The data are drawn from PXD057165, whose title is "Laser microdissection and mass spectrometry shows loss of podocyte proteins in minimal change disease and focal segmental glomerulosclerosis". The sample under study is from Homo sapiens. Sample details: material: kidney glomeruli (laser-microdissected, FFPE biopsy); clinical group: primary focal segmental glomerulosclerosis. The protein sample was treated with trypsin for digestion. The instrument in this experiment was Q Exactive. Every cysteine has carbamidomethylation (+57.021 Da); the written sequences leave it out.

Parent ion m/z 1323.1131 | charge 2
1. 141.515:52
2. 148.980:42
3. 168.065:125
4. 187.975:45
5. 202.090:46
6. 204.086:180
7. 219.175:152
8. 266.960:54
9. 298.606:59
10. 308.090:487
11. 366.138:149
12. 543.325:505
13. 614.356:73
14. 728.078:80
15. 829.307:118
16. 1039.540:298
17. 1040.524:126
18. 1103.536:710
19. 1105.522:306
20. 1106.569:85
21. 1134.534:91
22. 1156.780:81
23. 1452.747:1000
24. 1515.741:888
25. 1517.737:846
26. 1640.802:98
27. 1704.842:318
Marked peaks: 543.325 [y5]; 614.356 [y6]; 829.307 [b6]; 1103.536 [y10]; 1515.741 [y14]
Proposed peptide: NDYSYWLSTPALMPM[Oxidation]NMAPITGR - 0.30 or NDYSYWLSTPALMPMNM[Oxidation]APITGR - 0.30 or another sequence or form - 0.40
Neutral mass: 2644.212 Da